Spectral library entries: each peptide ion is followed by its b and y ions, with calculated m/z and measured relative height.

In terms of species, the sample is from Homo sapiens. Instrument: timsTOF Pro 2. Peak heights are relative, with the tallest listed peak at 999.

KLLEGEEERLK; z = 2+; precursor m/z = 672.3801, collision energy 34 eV
1. mass=242.1863, height=795 [b2]
2. mass=355.2704, height=681 [b3]
3. mass=416.2980, height=170 [y3]
4. mass=484.3130, height=897 [b4]
5. mass=545.3406, height=999 [y4]
6. mass=670.3770, height=693 [b6]
7. mass=674.3832, height=590 [y5]
8. mass=799.4196, height=772 [b7]
9. mass=803.4258, height=454 [y6]
10. mass=860.4472, height=783 [y7]
11. mass=928.4622, height=454 [b8]
12. mass=989.4898, height=942 [y8]
13. mass=1084.5634, height=806 [b9]
14. mass=1102.5739, height=375 [y9]
15. mass=1215.6580, height=545 [y10]

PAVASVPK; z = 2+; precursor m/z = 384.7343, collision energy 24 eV
1. mass=244.1656, height=713 [y2]
2. mass=268.1656, height=444 [b3]
3. mass=339.2027, height=438 [b4]
4. mass=343.2340, height=362 [y3]
5. mass=426.2347, height=374 [b5]
6. mass=501.3031, height=999 [y5]
7. mass=525.3031, height=152 [b6]
8. mass=600.3715, height=590 [y6]
9. mass=622.3559, height=117 [b7]
10. mass=671.4086, height=175 [y7]

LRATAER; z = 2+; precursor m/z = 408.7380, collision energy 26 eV
1. mass=442.2773, height=705 [b4]
2. mass=476.2463, height=799 [y4]
3. mass=513.3143, height=529 [b5]
4. mass=547.2834, height=999 [y5]
5. mass=642.3569, height=353 [b6]
6. mass=703.3846, height=787 [y6]

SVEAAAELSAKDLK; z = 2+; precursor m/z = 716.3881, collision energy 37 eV
1. mass=260.1969, height=673 [y2]
2. mass=316.1503, height=931 [b3]
3. mass=387.1874, height=605 [b4]
4. mass=458.2245, height=945 [b5]
5. mass=503.3188, height=428 [y4]
6. mass=529.2617, height=510 [b6]
7. mass=574.3559, height=279 [y5]
8. mass=658.3043, height=313 [b7]
9. mass=661.3879, height=836 [y6]
10. mass=774.4720, height=496 [y7]
11. mass=858.4203, height=367 [b9]
12. mass=903.5146, height=999 [y8]
13. mass=974.5517, height=537 [y9]
14. mass=1045.5887, height=503 [y10]
15. mass=1057.5524, height=156 [b11]
16. mass=1116.6259, height=156 [y11]
17. mass=1172.5793, height=272 [b12]
18. mass=1245.6685, height=537 [y12]

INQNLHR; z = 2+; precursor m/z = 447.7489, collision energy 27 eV
1. mass=228.1343, height=116 [b2]
2. mass=312.1779, height=486 [y2]
3. mass=356.1928, height=51 [b3]
4. mass=425.2619, height=328 [y3]
5. mass=470.2358, height=240 [b4]
6. mass=539.3049, height=504 [y4]
7. mass=583.3198, height=134 [b5]
8. mass=667.3634, height=999 [y5]
9. mass=720.3787, height=106 [b6]
10. mass=781.4064, height=828 [y6]

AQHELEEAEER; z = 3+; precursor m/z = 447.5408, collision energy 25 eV
1. mass=304.1616, height=419 [y2]
2. mass=337.1619, height=735 [b3]
3. mass=354.6692, height=310 [b6++]
4. mass=419.1905, height=235 [b7++]
5. mass=433.2041, height=672 [y3]
6. mass=438.2089, height=373 [y7++]
7. mass=466.2045, height=287 [b4]
8. mass=504.2412, height=901 [y4]
9. mass=571.2596, height=626 [y9++]
10. mass=579.2885, height=649 [b5]
11. mass=633.2839, height=999 [y5]
12. mass=635.2889, height=385 [y10++]
13. mass=708.3311, height=649 [b6]
14. mass=762.3264, height=551 [y6]
15. mass=837.3737, height=488 [b7]
16. mass=875.4105, height=184 [y7]
17. mass=908.4108, height=327 [b8]
18. mass=1004.4531, height=195 [y8]

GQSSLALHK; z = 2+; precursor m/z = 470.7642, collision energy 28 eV
1. mass=273.1194, height=230 [b3]
2. mass=284.1717, height=361 [y2]
3. mass=397.2558, height=228 [y3]
4. mass=468.2929, height=302 [y4]
5. mass=473.2354, height=122 [b5]
6. mass=581.3770, height=491 [y5]
7. mass=657.3566, height=114 [b7]
8. mass=668.4090, height=699 [y6]
9. mass=755.4410, height=999 [y7]
10. mass=794.4155, height=86 [b8]

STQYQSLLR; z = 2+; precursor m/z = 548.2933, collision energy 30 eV
1. mass=288.2030, height=243 [y2]
2. mass=317.1456, height=126 [b3]
3. mass=401.2871, height=181 [y3]
4. mass=480.2089, height=170 [b4]
5. mass=488.3191, height=511 [y4]
6. mass=608.2675, height=186 [b5]
7. mass=616.3777, height=999 [y5]
8. mass=695.2995, height=117 [b6]
9. mass=779.4410, height=843 [y6]
10. mass=907.4996, height=550 [y7]
11. mass=921.4677, height=69 [b8]
12. mass=1008.5473, height=110 [y8]

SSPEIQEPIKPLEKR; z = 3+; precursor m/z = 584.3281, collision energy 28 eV
1. mass=303.2139, height=156 [y2]
2. mass=321.7003, height=335 [y5++]
3. mass=401.1667, height=391 [b4]
4. mass=490.8162, height=363 [y8++]
5. mass=514.2507, height=268 [b5]
6. mass=545.3406, height=246 [y4]
7. mass=555.3375, height=424 [y9++]
8. mass=619.3668, height=569 [y10++]
9. mass=642.3093, height=257 [b6]
10. mass=642.3933, height=524 [y5]
11. mass=675.9088, height=943 [y11++]
12. mass=740.4301, height=480 [y12++]
13. mass=788.9327, height=396 [b14++]
14. mass=788.9565, height=999 [y13++]
15. mass=832.4725, height=262 [y14++]
16. mass=980.6251, height=296 [y8]
17. mass=1350.8103, height=117 [y11]

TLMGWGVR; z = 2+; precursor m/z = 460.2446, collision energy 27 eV
1. mass=215.1390, height=121 [b2]
2. mass=331.2088, height=62 [y3]
3. mass=403.2010, height=71 [b4]
4. mass=517.2881, height=151 [y4]
5. mass=574.3096, height=349 [y5]
6. mass=705.3501, height=999 [y6]
7. mass=818.4341, height=54 [y7]